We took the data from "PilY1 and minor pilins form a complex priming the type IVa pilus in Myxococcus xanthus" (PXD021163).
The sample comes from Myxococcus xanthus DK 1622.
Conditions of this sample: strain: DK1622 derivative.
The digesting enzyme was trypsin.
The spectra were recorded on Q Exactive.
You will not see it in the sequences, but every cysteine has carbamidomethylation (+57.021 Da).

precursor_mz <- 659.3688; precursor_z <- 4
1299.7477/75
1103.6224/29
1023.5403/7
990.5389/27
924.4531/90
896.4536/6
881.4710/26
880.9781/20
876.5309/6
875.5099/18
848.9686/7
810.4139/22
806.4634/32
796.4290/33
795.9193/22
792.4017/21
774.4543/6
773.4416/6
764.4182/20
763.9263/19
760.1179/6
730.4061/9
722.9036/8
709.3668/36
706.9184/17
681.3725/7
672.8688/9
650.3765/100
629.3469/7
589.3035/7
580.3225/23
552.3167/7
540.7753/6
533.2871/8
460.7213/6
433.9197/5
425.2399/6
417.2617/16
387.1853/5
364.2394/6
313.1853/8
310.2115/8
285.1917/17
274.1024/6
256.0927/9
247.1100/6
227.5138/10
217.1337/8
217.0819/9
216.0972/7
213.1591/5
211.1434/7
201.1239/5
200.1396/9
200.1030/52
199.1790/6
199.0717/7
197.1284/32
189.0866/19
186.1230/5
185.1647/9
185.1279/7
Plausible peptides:
* RFLYETNVGAALPVIDTLKNMLR, near certain
Molecular formula: C119H196N32O33S | Theoretical neutral mass: 2633.4363 Da | Protein: Aspartate kinase/homoserine dehydrogenase (MXAN_2278, Q1DA24) | Protein positions: 603-625 | Precursor neutral mass: 2633.446 Da | Residues the ladder does not order: R1-L3, P13-V14, L18-K19, N20-R23
Identified fragments:
1299.7477/75 = y11
1103.6224/29 = y9
1023.5403/7 = b8
990.5389/27 = y8
924.4531/90 = b7
896.4536/6 = none
881.4710/26 = none
880.9781/20 = none
876.5309/6 = none
875.5099/18 = y7
848.9686/7 = none
810.4139/22 = b6
806.4634/32 = y15^2
796.4290/33 = none
795.9193/22 = none
792.4017/21 = b6-H2O
774.4543/6 = y6
773.4416/6 = none
764.4182/20 = none
763.9263/19 = none
760.1179/6 = none
730.4061/9 = none
722.9036/8 = none
709.3668/36 = b5
706.9184/17 = y12^2
681.3725/7 = a5
672.8688/9 = none
650.3765/100 = y11^2
629.3469/7 = none
589.3035/7 = none
580.3225/23 = b4
552.3167/7 = y9^2
540.7753/6 = b9^2
533.2871/8 = y4
460.7213/6 = none
433.9197/5 = y11^3
425.2399/6 = int. PVID
417.2617/16 = b3
387.1853/5 = none
364.2394/6 = none
313.1853/8 = int. GAAL
310.2115/8 = int. LPV
285.1917/17 = none
274.1024/6 = none
256.0927/9 = none
247.1100/6 = none
227.5138/10 = none
217.1337/8 = none
217.0819/9 = int. DT
216.0972/7 = int. TN
213.1591/5 = int. VI
211.1434/7 = int. LP
201.1239/5 = none
200.1396/9 = none
200.1030/52 = int. GAA
199.1790/6 = none
199.0717/7 = int. DT-H2O
197.1284/32 = int. PV
189.0866/19 = int. DT-CO
186.1230/5 = none
185.1647/9 = int. VI-CO
185.1279/7 = int. AL